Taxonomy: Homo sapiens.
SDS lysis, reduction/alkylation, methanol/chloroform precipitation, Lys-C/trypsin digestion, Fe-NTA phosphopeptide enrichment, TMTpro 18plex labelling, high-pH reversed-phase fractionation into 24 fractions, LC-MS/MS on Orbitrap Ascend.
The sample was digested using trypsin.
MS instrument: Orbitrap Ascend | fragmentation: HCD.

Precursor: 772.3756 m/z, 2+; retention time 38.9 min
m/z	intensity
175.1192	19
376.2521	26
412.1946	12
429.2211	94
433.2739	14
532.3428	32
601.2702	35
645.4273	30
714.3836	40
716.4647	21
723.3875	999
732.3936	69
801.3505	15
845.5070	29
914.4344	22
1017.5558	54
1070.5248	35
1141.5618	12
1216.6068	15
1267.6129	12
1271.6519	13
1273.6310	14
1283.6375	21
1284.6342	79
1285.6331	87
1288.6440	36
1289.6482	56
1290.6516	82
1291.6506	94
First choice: (+304.21)-AGVLAEGDNAS(+79.97)R
Probability correct: 0.99
Could also be: none close
PTMs: a TMTpro tag on the N-terminus and phosphorylation on S11 | Elemental formula: C54[13C]7H104N17[15N]2O25P | Theoretical neutral mass: 1542.7364 Da | Bonds covered: 8 of 11 | Source protein: PH and SEC7 domain-containing protein 2 (PSD2, Q9BQI7) | Position in protein: 101-112 | Measured neutral mass: 1542.737 Da | Order not shown by the fragments: G7-D8, N9-S11
Assignments:
175.1192	19	y1
376.2521	26	b1
412.1946	12	?
429.2211	94	y4-H3PO4
433.2739	14	b2
532.3428	32	b3
601.2702	35	y6-H3PO4
645.4273	30	b4
714.3836	40	?
716.4647	21	b5
723.3875	999	prec-H3PO4^2
732.3936	69	?
801.3505	15	y8-H3PO4
845.5070	29	b6
914.4344	22	y9-H3PO4
1017.5558	54	b8
1070.5248	35	y11-H3PO4
1141.5618	12	?
1216.6068	15	?
1267.6129	12	?
1271.6519	13	b11-H3PO4
1273.6310	14	?
1283.6375	21	?
1284.6342	79	?
1285.6331	87	?
1288.6440	36	?
1289.6482	56	?
1290.6516	82	?
1291.6506	94	?